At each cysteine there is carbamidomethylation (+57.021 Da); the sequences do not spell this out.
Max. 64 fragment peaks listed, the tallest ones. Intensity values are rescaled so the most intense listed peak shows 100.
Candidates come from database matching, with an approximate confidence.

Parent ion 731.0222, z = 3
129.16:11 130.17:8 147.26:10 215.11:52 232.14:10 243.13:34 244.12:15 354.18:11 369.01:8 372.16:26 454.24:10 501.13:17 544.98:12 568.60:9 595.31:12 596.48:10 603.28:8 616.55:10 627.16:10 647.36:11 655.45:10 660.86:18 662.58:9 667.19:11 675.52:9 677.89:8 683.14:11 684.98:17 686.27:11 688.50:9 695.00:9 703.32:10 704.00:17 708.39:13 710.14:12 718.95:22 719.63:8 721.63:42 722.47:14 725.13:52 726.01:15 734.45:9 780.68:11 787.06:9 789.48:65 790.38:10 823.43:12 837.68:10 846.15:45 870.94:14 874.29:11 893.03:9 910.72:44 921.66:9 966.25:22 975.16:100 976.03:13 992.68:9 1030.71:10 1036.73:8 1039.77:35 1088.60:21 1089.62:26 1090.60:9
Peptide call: LEEEIQEDAGERFQVSSPK (99%)
PTMs: none; Formula: C93H147N25O36; Calculated monoisotopic mass: 2190.0441 Da; Mass error: +0.3 ppm; Backbone bonds with an ion: 8 of 18; Measured neutral mass: 2190.045 Da; Order not fixed by the main ion series: Q6-E7, A9-S17, P18-K19
Ions assigned:
mz,ion
215.11,a2
243.13,b2
244.12,y2
354.18,b3-H2O
372.16,b3
501.13,b4
603.28,y11(2+)
660.86,y12(2+)
789.48,y14(2+)
846.15,y15(2+)
910.72,y16(2+)
975.16,y17(2+)
1039.77,y18(2+)

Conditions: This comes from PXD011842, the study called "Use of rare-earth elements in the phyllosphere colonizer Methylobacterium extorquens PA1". Sampled organism(s): Methylorubrum extorquens PA1. Sample details: strain: PA1; material: bacterial cells; setting: in planta (Arabidopsis thaliana phyllosphere). Digested with trypsin. Run on Orbitrap Fusion, fragmented with HCD. Fragment tolerance: 0.5 m/z.